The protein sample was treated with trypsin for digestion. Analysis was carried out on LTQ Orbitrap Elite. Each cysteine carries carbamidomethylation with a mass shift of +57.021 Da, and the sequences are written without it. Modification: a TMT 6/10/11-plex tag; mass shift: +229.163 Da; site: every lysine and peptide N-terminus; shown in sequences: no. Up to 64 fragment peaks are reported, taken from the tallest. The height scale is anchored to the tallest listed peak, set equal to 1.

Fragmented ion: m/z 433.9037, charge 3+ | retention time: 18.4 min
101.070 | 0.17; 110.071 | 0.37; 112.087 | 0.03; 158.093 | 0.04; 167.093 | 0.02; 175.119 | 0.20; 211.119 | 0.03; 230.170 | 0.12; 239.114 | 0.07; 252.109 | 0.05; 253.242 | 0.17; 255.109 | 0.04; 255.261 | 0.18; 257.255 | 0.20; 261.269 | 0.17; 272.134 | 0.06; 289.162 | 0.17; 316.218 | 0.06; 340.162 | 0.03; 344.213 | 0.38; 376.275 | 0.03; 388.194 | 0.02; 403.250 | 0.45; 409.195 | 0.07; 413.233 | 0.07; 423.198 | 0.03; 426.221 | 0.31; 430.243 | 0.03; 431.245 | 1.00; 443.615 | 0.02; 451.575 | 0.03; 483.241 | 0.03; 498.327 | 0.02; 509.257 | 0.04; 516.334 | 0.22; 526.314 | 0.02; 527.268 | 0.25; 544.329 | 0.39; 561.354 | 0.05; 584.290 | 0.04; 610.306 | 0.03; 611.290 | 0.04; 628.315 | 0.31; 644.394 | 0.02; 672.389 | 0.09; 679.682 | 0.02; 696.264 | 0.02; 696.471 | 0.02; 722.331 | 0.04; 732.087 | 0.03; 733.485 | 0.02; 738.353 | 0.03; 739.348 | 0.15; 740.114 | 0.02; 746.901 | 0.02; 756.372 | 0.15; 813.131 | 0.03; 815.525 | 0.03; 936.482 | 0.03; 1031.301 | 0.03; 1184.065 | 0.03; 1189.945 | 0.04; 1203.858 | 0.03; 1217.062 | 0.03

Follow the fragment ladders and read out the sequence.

Precursor at m/z 433.9037 and 3+, hence neutral mass 1298.689 Da.

y series, reading in from the C-terminus, initial value water plus a proton (19.018):
y1 175.119: +156.101 = R
y2 289.162: +114.043 = N
y3 426.221: +137.059 = H
y4 527.268: +101.047 = T
y5 628.315: +101.047 = T
y6 756.372: +128.057 = Q
Taking the last y ion from MH+ leaves 543.32 = a stretch of undetermined residues

b ions: N-terminus first, starting mass one proton (1.007):
b1 344.213: +343.206 = N with the terminal +229.16
b2 431.245: +87.032 = S
b3 544.329: +113.084 = L/I
b4 672.389: +128.060 = Q

Match = NSLQTTHNR, mass (calc.) = 1298.689 Da. These steps cannot tell L from I.

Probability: 99%
Interpreted peaks: immonium Q at 101.070, immonium H at 110.071, immonium R-NH3 at 112.087, y1-NH3+ at 158.093, y1+ at 175.119, int. TH-CO at 211.119, whole tag at 230.170, int. TH at 239.114, int. HN at 252.109, y2-NH3+ at 272.134, y2+ at 289.162, a1+ at 316.218, int. TTH at 340.162, b1+ at 344.213, a2+ at 403.250, y3-NH3+ at 409.195, b2-H2O+ at 413.233, y3+ at 426.221, b2+ at 431.245, y4-H2O+ at 509.257, a3+ at 516.334, b3-H2O+ at 526.314, y4+ at 527.268, b3+ at 544.329, y5-H2O+ at 610.306, y5-NH3+ at 611.290, y5+ at 628.315, a4+ at 644.394, b4+ at 672.389, y6-NH3+ at 739.348, y6+ at 756.372